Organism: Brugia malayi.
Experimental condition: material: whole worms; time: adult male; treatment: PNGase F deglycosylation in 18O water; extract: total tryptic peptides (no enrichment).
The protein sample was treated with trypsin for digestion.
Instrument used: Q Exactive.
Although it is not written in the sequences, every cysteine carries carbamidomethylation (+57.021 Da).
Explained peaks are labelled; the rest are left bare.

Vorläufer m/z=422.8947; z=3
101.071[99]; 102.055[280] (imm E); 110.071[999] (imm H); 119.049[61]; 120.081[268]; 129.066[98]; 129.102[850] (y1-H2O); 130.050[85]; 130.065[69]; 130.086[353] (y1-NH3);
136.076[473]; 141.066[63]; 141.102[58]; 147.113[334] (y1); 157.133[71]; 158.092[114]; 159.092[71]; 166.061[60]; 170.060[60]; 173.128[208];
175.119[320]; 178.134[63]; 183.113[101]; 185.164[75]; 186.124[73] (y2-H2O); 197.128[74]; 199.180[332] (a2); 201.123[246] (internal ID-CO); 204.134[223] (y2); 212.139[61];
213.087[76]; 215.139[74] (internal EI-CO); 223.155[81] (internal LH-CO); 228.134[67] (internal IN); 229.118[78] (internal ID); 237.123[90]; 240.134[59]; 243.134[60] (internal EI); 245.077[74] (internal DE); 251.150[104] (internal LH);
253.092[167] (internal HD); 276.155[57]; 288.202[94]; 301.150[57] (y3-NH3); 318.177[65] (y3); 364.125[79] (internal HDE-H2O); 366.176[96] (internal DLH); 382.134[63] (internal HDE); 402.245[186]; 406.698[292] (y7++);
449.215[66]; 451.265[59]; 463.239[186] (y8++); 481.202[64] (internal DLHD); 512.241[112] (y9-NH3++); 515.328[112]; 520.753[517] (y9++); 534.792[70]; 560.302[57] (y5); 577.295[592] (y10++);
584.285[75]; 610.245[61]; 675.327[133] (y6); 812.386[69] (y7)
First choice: IIDLHDEINGK, 99%
Mods: none
Elemental formula: C55H91N15O19
Matched intensity: 66%
Neutral mass: 1265.662 Da